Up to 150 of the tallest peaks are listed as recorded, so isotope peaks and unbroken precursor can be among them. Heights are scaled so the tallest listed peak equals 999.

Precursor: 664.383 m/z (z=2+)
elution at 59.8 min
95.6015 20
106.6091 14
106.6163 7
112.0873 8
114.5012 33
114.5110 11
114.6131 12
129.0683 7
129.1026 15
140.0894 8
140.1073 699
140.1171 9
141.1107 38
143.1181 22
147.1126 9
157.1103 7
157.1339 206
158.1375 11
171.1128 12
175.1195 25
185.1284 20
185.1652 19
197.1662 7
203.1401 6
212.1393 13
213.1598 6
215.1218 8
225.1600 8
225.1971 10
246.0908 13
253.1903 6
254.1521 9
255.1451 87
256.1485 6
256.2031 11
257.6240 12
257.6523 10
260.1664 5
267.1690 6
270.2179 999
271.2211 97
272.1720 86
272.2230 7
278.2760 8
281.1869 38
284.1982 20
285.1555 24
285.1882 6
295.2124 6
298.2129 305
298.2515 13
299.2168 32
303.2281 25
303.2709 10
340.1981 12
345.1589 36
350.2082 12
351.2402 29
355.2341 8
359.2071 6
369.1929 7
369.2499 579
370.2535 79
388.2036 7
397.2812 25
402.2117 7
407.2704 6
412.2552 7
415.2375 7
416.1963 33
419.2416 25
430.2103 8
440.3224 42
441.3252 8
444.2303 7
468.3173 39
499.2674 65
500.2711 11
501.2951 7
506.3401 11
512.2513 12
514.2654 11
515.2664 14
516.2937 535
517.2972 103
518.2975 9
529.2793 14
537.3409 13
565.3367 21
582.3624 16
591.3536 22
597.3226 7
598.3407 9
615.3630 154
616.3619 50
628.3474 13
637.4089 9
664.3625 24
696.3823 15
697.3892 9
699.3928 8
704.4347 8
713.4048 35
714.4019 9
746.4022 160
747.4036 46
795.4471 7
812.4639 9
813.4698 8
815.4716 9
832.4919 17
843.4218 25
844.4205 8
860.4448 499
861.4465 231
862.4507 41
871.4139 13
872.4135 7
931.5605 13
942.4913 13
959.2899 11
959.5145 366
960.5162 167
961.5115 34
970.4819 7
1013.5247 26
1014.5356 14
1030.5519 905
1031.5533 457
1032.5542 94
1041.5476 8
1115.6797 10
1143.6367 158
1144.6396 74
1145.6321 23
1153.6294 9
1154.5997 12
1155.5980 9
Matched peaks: y(1) (175.12), y(2) (272.17), y(3) (419.24), y(4) (516.29), y(5) (615.36), y(6) (746.40), y(7) (860.44), y(8) (959.51), y(9) (1030.55), y(10) (1143.64), b(2) (298.21), b(3) (369.25), b(4) (468.32), b(5) (582.36), b(6) (713.40), b(7) (812.46), y(1)-H2O (157.11), y(2)-NH3 (255.15), y(3)-NH3 (402.21), y(4)-NH3 (499.27), y(5)-NH3 (598.34), y(7)-NH3 (843.42), y(8)-NH3 (942.49), y(9)-NH3 (1013.52), b(2)-NH3 (281.19), b(3)-H2O (351.24), b(5)-NH3 (565.34), b(6)-NH3 (696.38), b(7)-NH3 (795.45), a(1) (157.13), a(2) (270.22), a(4) (440.32), int(AV-CO) (143.12), int(AV) (171.11), int(LA) (185.13), int(NM) (246.09), int(LAV) (284.20), int(AVN) (285.16), int(VNM) (345.16), int(AVNM) (416.20), int(VNMV) (444.23), immonium R-NH3 (112.09), a(1) isotope (158.14), y(2)-NH3 isotope (256.15), a(2) isotope (271.22), a(2) 2nd isotope (272.22), b(2) isotope (299.22), b(3) isotope (370.25), a(4) isotope (441.33), y(4)-NH3 isotope (500.27), y(4) isotope (517.30), y(4) 2nd isotope (518.30), y(5) isotope (616.36), b(6)-NH3 isotope (697.39), b(6) isotope (714.40), y(6) isotope (747.40), b(7) isotope (813.47), y(7)-NH3 isotope (844.42), y(7) isotope (861.45), y(7) 2nd isotope (862.45), y(8) isotope (960.52), y(8) 2nd isotope (961.51), y(9)-NH3 isotope (1014.54), y(9) isotope (1031.55), y(9) 2nd isotope (1032.55), y(10) isotope (1144.64)
ID: K(+56.03)LAVNMVPFPR
Match probability: 85%
Close rivals: (+56.03)-KLAVNMVPFPR (5%)
The doubt is over which residue is modified.
Modified residues: propionylation on K1; Matched intensity: 83%; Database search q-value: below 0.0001; Order not fixed by the main ion series: none

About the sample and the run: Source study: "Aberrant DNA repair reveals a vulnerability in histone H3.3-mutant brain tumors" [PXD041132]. Material from Homo sapiens was analysed. Sample conditions: strain: U2OS; material: cells (histone gel bands from total extract). Enzyme: trypsin. Fragmentation: HCD; instrument: Q Exactive HF.